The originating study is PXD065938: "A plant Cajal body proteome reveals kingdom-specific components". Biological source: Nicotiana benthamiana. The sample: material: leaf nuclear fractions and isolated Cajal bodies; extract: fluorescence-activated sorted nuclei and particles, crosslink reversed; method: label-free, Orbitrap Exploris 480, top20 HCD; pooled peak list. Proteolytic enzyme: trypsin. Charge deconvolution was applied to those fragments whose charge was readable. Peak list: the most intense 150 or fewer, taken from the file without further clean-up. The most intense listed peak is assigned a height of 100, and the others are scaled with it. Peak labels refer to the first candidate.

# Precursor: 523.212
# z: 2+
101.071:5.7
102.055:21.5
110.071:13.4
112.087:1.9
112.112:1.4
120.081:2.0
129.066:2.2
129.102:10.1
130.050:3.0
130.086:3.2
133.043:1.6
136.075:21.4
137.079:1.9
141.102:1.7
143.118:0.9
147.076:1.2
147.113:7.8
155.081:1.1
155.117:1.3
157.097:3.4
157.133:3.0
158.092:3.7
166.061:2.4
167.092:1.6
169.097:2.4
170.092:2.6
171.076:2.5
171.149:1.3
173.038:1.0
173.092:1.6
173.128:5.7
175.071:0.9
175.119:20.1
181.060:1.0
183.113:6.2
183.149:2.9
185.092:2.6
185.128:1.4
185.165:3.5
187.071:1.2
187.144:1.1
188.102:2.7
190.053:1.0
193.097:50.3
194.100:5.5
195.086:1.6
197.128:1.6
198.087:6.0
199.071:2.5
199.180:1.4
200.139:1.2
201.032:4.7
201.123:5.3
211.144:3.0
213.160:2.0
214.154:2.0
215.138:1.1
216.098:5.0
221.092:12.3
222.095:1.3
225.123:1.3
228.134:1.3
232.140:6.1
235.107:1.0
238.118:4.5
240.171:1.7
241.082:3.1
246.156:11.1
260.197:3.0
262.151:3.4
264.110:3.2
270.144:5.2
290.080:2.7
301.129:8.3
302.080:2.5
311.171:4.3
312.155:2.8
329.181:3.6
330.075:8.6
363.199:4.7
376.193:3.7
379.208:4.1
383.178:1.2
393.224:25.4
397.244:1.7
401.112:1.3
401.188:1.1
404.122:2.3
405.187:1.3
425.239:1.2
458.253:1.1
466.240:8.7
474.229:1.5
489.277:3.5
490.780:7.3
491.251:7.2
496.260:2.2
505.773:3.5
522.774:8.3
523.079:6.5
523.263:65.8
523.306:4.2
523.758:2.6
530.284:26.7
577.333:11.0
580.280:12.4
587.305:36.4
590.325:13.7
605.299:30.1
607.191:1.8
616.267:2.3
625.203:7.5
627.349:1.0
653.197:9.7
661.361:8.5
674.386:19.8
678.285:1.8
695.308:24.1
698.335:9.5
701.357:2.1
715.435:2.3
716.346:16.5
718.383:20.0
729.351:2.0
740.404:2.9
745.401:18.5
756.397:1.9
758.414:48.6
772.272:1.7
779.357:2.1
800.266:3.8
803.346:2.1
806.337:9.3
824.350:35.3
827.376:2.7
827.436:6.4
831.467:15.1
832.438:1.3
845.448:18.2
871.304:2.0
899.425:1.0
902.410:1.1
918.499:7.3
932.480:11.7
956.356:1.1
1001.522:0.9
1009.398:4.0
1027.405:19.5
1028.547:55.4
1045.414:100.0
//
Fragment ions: 175.12: y1 +R, 246.16: y2 +A, 393.22: y3 +F, 530.28: y4 +H, 587.31: y5 +G, 716.35: y6 +E, 902.41: y8 +GE, 201.03: b2 +C[Pyro-carbamidomethyl]G, 330.08: b3 +E, 653.20: b6 +EGH, 800.27: b7 +F, 871.30: b8 +A, 158.09: y1-NH3, 376.19: y3-NH3, 698.34: y6-H2O, 827.38: y7-H2O, 173.04: a2, 302.08: a3, 625.20: a6, 772.27: a7, 1045.41: prec, 102.06: immonium E, 110.07: immonium H, 112.09: immonium R-NH3, 120.08: immonium F
ID: C[Pyro-carbamidomethyl]GEEGHFAR, probability 75%